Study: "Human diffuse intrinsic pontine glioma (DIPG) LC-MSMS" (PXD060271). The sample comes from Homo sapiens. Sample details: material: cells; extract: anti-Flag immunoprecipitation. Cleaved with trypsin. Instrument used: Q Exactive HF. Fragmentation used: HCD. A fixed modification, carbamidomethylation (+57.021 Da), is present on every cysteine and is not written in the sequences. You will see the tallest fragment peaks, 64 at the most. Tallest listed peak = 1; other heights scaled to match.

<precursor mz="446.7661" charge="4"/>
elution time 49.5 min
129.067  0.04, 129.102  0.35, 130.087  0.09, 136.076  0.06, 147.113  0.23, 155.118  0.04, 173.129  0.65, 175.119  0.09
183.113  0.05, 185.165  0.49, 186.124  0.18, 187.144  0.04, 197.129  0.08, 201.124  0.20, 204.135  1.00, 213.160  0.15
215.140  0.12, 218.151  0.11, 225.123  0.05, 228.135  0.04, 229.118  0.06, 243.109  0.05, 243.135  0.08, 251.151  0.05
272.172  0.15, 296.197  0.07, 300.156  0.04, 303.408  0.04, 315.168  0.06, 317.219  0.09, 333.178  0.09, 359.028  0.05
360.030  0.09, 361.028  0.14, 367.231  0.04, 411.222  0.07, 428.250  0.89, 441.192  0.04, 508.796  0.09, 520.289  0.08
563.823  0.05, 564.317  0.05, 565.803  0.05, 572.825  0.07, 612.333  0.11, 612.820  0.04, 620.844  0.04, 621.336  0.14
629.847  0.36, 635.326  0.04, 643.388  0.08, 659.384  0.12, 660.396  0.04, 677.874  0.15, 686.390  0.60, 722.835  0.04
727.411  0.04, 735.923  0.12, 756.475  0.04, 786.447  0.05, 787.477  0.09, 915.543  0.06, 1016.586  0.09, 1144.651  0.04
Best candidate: VLTVINQTQKENLRK
Est. probability: 99%
Modified residues: none | Cleavages seen: 10 of 14 | Taxon: Homo sapiens | Observed mass: 1783.035 Da | Order taken from the database: V1-L2, E11-R14
Matched peaks: int. TVIN at 428.250; y11^2 at 686.390; a2 at 185.165; y10^2 at 629.847; y1-H2O at 129.102; y1 at 147.113; y11-NH3^2 at 677.874; b2 at 213.160; y10-NH3^2 at 621.336; y5 at 659.384; y12^2 at 735.923; y1-NH3 at 130.087; y8^2 at 508.796; y6 at 787.477; y8 at 1016.586; b3-H2O at 296.197; y9^2 at 572.825; y7 at 915.543; y9-NH3^2 at 564.317; y13^2 at 786.447; y9-H2O^2 at 563.823; y12-NH3^2 at 727.411; y9 at 1144.651; y10-H2O^2 at 620.844